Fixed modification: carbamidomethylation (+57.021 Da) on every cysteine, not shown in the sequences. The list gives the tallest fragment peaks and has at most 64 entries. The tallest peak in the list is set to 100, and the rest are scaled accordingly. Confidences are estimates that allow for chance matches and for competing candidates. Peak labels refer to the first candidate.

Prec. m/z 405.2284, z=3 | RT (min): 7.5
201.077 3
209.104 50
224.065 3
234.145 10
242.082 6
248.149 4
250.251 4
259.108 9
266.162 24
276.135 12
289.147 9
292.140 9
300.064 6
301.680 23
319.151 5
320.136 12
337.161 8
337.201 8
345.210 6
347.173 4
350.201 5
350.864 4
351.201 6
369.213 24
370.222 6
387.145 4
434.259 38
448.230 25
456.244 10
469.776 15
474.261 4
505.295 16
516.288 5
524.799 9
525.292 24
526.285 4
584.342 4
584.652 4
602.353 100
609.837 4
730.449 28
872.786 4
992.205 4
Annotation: 209.10 is AH internal; 234.15 is y2; 259.11 is b2-NH3; 266.16 is HK internal; 276.14 is b2; 301.68 is y5^2; 337.16 is QAH internal; 337.20 is AHK internal; 347.17 is b3; 369.21 is PAK[Lactyl] internal; 434.26 is y3; 456.24 is PAK[Lactyl]S internal; 469.78 is y8^2; 505.30 is y4; 524.80 is y9-H2O^2; 525.29 is y9-NH3^2; 584.34 is y5-H2O; 602.35 is y5; 730.45 is y6
Putative peptide: FQAHKPAK[Lactyl]SK - 80%

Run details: This sample is of Homo sapiens origin. Sample details: strain: HepG2; material: cells; health: hepatoblastoma; genotype: wild type; extract: lysine lactylation peptide enrichment (pan anti-Kla). The protease here was trypsin. Fragmentation was carried out by HCD, with Q Exactive HF as the instrument.